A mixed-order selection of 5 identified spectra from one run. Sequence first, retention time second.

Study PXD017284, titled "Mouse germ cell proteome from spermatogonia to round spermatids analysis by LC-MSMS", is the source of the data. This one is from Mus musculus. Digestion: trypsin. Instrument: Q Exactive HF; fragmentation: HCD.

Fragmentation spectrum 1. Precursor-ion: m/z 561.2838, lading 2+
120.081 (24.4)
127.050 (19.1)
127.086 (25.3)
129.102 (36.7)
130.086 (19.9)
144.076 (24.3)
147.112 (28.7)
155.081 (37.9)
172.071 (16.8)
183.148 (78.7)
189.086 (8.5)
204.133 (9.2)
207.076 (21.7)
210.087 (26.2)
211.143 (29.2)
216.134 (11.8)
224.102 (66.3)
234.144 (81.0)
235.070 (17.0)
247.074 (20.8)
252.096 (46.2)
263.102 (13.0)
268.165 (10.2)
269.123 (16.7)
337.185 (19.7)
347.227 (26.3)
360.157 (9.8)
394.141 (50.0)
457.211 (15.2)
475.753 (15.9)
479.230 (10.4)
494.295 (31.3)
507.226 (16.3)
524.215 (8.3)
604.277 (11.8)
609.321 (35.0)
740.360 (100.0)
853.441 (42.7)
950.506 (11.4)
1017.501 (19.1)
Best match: NGPIMDFISK
Confidence in the match: confident
Ions assigned: {"740.360": "y6", "234.144": "y2", "183.148": "PI-28 internal", "394.141": "MDF internal", "252.096": "b3-17", "853.441": "y7", "155.081": "GP internal", "129.102": "y1-18", "609.321": "y5", "494.295": "y4", "211.143": "PI internal", "147.112": "y1", "347.227": "y3", "127.086": "GP-28 internal", "120.081": "F immonium", "144.076": "a2", "247.074": "MD internal", "130.086": "y1-17", "172.071": "b2", "269.123": "b3", "507.226": "IMDF internal", "475.753": "y8^2", "457.211": "PIMD internal", "263.102": "DF internal", "604.277": "PIMDF internal", "216.134": "y2-18", "950.506": "y8", "268.165": "GPI internal", "360.157": "IMD internal"}
Recorded at 65.1 min

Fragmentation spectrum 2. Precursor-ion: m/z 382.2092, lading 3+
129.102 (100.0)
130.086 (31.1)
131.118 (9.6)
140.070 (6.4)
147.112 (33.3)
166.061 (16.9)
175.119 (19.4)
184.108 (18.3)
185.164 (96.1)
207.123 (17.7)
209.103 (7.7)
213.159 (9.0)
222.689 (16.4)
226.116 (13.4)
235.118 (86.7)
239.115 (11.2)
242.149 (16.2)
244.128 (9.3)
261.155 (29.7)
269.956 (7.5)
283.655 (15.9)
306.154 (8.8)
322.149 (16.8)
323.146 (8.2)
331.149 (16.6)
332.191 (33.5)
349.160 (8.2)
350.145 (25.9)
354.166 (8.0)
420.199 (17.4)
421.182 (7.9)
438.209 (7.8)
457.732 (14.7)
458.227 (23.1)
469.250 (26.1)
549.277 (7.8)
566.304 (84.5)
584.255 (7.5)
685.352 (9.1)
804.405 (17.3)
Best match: VIQTHPHANK
Confidence in the match: confident
Ions assigned: {"129.102": "y1-18", "185.164": "a2", "235.118": "HP internal", "566.304": "y5", "332.191": "y3", "147.112": "y1", "130.086": "y1-17", "261.155": "y2", "469.250": "y4", "458.227": "y8-17^2", "207.123": "HP-28 internal", "420.199": "PHAN internal", "804.405": "y7", "242.149": "IQ internal", "283.655": "y5^2", "457.732": "y8-18^2", "239.115": "TH internal", "244.128": "y2-17", "213.159": "b2", "306.154": "PHA internal", "323.146": "HAN internal", "549.277": "y5-17", "209.103": "HA internal"}
Recorded at 11.5 min

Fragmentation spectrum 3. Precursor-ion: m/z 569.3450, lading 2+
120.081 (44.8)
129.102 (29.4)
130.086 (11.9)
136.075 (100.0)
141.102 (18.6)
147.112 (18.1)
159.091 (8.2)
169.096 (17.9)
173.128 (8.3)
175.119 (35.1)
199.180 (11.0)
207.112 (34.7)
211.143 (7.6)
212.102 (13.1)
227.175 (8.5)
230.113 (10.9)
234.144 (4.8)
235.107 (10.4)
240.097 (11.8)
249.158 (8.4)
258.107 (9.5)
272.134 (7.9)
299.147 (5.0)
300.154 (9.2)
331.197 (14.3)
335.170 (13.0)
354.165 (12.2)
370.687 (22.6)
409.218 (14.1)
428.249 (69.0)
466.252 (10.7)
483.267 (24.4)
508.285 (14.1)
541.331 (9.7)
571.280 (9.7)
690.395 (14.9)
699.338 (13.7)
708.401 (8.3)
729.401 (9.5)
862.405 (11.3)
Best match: QEILILPPSK
Confidence in the match: confident
Ions assigned: {"428.249": "y4", "129.102": "y1-18", "147.112": "y1", "331.197": "y3", "354.165": "b3-17", "130.086": "y1-17", "240.097": "b2-18", "230.113": "a2", "541.331": "y5", "258.107": "b2", "234.144": "y2"}
Recorded at 56.5 min

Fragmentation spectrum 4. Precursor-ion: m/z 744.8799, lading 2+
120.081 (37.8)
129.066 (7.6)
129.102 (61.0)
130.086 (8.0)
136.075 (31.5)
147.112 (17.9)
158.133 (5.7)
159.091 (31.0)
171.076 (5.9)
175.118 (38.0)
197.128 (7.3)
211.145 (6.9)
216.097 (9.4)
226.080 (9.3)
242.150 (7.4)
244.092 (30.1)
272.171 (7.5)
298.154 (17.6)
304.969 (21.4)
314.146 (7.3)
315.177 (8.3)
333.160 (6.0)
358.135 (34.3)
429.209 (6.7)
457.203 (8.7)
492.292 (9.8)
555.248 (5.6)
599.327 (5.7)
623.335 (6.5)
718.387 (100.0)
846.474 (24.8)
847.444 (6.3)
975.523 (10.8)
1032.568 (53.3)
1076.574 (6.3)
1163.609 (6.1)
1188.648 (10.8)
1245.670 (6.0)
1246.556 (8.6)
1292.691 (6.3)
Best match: NEGGVWKPEGLFR
Confidence in the match: confident
Ions assigned: {"718.387": "y6", "1032.568": "y8", "175.118": "y1", "120.081": "F immonium", "358.135": "b4", "159.091": "W immonium", "244.092": "b2", "846.474": "y7", "1188.648": "y10", "492.292": "y4", "216.097": "a2", "226.080": "b2-18", "457.203": "b5", "429.209": "a5", "623.335": "y11^2", "1245.670": "y11"}
Recorded at 61.2 min

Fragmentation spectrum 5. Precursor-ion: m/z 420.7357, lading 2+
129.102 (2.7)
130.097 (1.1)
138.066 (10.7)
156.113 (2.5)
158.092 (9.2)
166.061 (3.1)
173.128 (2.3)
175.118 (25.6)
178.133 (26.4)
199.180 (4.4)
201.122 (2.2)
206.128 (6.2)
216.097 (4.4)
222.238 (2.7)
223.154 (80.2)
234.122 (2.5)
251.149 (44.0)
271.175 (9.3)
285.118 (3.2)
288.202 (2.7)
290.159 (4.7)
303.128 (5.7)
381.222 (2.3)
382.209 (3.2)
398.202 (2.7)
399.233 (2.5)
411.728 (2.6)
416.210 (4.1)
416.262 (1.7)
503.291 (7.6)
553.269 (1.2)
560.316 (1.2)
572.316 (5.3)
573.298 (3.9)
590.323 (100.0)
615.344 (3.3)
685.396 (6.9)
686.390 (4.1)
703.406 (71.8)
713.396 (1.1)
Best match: HLSSQLR
Confidence in the match: confident
Ions assigned: {"590.323": "y5", "223.154": "a2", "703.406": "y6", "251.149": "b2", "175.118": "y1", "271.175": "y2-17", "158.092": "y1-17", "503.291": "y4", "685.396": "y6-18", "303.128": "SSQ internal", "572.316": "y5-18", "216.097": "SQ internal", "416.210": "LSSQ internal", "573.298": "y5-17", "285.118": "SSQ-18 internal", "288.202": "y2", "411.728": "precursor-18^2", "399.233": "y3-17", "173.128": "LS-28 internal", "201.122": "LS internal", "416.262": "y3", "553.269": "b5"}
Recorded at 15.1 min